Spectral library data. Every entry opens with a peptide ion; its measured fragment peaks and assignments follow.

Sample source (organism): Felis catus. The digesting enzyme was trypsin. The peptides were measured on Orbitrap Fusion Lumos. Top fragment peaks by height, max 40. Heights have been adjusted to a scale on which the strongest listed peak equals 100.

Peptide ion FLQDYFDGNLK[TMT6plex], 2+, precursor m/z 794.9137
101.071|19.3 = immonium Q
110.071|24.3
120.081|66.9 = immonium F
136.076|23.9 = immonium Y
227.067|9.7
230.170|48.7 = tag ion
233.165|66.1 = a2
242.150|10.8 = int LQ
244.093|35.8 = int QD
251.102|9.5 = int DY-CO
261.160|20.8 = b2
266.126|7.7
279.097|9.0 = int DY
351.207|8.4
357.177|11.0 = int LQD
376.276|74.9 = y1
407.156|19.6 = int QDY
426.167|12.1 = int DYF
446.273|29.8
489.361|38.0 = y2
504.245|14.5 = b4
603.404|16.7 = y3
628.425|7.9
643.398|9.6 = y4-NH3
660.424|100.0 = y4
721.387|9.1 = y10 2+
757.465|38.0
758.424|8.3 = y5-NH3
762.974|11.7
775.451|80.7 = y5
830.475|24.2
888.505|12.6
922.519|81.8 = y6
958.531|21.7
1017.550|23.0
1085.584|41.9 = y7
1088.582|14.1
1095.594|9.1
1159.624|9.6
1200.609|33.6 = y8
Est. probability: 0.99

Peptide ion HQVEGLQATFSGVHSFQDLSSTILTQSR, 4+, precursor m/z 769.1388
110.071|47.6 = immonium H
120.081|33.0 = immonium F
175.119|17.1 = y1
225.097|14.4 = int HS
230.170|44.1
266.125|29.8 = b2
315.259|12.5
343.255|16.2
376.276|21.6
456.340|16.3
474.230|12.3 = y4-NH3
491.257|67.4 = y4
551.259|25.1 = b5
576.395|18.6
604.342|100.0 = y5
664.342|26.1 = b6
717.427|45.1 = y6
722.392|11.9
737.404|57.3
742.067|14.8
792.403|13.9 = b7
818.472|24.5 = y7
848.917|16.5
858.376|18.0
863.434|14.5 = b8
883.931|14.3
892.451|18.1
905.507|28.0 = y8
927.454|17.3 = b17 2+
956.523|12.6
984.963|70.8 = b18 2+
992.533|35.1 = y9
1000.571|12.4
1012.986|11.9
1082.591|24.4
1111.566|12.1 = b10
1195.679|15.8
1381.787|26.4
1383.799|25.2
1727.929|12.9
Est. probability: 0.99